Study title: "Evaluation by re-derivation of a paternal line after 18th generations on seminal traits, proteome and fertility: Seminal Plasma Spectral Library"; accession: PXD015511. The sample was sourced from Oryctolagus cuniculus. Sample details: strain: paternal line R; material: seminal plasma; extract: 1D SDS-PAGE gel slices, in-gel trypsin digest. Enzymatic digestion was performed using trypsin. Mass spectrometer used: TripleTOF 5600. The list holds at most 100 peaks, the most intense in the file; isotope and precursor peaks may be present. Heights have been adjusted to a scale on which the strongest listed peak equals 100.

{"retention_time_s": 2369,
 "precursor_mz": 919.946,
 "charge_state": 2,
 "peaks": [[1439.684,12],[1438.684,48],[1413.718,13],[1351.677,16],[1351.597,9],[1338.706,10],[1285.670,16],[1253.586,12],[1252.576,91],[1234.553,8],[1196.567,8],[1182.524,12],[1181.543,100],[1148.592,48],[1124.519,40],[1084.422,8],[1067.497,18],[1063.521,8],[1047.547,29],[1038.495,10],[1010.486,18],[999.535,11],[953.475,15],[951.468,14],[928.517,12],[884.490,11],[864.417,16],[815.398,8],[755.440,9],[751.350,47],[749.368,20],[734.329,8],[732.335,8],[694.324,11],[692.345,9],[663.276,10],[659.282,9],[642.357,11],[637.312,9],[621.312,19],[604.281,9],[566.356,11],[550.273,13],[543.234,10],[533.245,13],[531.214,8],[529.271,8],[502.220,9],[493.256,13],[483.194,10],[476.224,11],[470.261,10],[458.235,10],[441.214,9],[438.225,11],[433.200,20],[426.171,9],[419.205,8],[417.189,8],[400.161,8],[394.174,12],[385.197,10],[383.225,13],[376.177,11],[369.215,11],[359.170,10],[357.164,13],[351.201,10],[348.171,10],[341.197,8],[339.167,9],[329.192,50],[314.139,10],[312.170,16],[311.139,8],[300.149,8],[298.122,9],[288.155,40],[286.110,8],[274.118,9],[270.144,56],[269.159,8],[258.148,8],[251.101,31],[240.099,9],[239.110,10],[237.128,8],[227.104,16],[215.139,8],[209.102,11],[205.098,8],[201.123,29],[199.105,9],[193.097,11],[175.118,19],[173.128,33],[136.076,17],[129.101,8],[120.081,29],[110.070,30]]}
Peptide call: DYFGAHTYELLAEPGR
Certainty: strong
Runners-up: -
Mods: none; Molecular formula: C84H119N21O26; Calculated mass: 1837.8635 Da; Backbone bonds with an ion: 12 of 15; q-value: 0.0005; Species: Oryctolagus cuniculus
Peak labels: 110.070 is immonium H, 120.081 is immonium F, 136.076 is immonium Y, 175.118 is y1, 251.101 is a2, 312.170 is y3-17, 329.192 is y3, 426.171 is b3, 441.214 is y4-17, 458.235 is y4, 483.194 is b4, 529.271 is y5, 642.357 is y6, 755.440 is y7, 884.490 is y8, 1047.547 is y9, 1084.422 is b9, 1148.592 is y10, 1285.670 is y11, 1338.706 is y12-18, 1413.718 is y13
Looks chimeric with: SISISVAGGGGGFGAAGGFGGR (2+, m/z 919.97): 201.123 is b2, 288.155 is b3, 550.273 is y6, 621.312 is y7, 692.345 is y8, 749.368 is y9, 1010.486 is y12, 1067.497 is y13, 1124.519 is y14, 1181.543 is y15, 1252.576 is y16, 1438.684 is y18